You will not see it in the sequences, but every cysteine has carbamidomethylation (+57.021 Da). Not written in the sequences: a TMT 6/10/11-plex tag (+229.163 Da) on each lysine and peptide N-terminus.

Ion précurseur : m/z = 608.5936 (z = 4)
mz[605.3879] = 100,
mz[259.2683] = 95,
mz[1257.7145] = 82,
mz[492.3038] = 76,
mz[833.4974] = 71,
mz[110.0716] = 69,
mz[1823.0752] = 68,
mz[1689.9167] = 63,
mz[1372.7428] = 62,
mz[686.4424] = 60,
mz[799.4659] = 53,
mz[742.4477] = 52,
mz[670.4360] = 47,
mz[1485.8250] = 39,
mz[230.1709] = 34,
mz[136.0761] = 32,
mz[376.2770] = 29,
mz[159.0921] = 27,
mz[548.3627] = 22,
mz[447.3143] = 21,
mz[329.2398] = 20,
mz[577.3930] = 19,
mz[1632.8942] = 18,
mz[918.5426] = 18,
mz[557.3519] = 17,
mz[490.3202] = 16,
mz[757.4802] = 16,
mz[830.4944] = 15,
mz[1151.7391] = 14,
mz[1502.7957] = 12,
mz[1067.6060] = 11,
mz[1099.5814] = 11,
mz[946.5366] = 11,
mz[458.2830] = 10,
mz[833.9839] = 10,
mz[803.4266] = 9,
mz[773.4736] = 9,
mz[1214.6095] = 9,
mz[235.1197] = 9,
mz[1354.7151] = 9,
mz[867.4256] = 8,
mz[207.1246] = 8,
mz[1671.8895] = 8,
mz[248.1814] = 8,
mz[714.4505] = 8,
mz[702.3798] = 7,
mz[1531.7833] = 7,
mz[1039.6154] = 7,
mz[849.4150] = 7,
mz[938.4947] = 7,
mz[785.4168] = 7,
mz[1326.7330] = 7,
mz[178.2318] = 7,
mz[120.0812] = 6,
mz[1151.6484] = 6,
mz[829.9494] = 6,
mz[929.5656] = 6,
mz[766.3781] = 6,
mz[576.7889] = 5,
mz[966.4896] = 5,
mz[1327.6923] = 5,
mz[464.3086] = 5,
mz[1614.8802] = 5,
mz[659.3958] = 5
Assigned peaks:
  110.0716 H immonium
  120.0812 F immonium
  136.0761 Y immonium
  230.1709 tag ion
  329.2398 b1
  376.2770 y1
  447.3143 y2
  464.3086 a2
  492.3038 b2
  548.3627 y3
  577.3930 a3
  605.3879 b3
  659.3958 y4-NH3
  714.4505 a4
  742.4477 b4
  773.4736 y5
  799.4659 b5
  829.9494 b13 2+
  830.4944 y6
  918.5426 a6
  929.5656 y7
  946.5366 b6
  1257.7145 y10
  1372.7428 y11
  1485.8250 y12
  1502.7957 b11
  1614.8802 y13-H2O
  1632.8942 y13
  1689.9167 y14
Suggested sequence: VYIHGFLDGRDVGPQTAK - 99%
Molecular formula: C105[13C]8H177N27[15N]2O30
Monoisotopic mass: 2430.3425 Da
Error: +1.1 ppm
Matched intensity: 59%
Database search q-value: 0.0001
Protein match: 2,3-bisphosphoglycerate-independent phosphoglycerate mutase (gpmI, P39773)
Residues: 144-161
Protein's organism: Bacillus subtilis
Neutral mass: 2430.345 Da
Order not shown by the fragments: G9-D11, P14-Q15

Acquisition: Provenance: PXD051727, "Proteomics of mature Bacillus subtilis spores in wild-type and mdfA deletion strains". The analysed material came from Bacillus subtilis PY79. Recorded for this sample: strain: PY79; material: mature spores; extract: high pH reversed-phase peptide fraction; fraction: 6. The protease here was trypsin. The measurements were made on Orbitrap Fusion.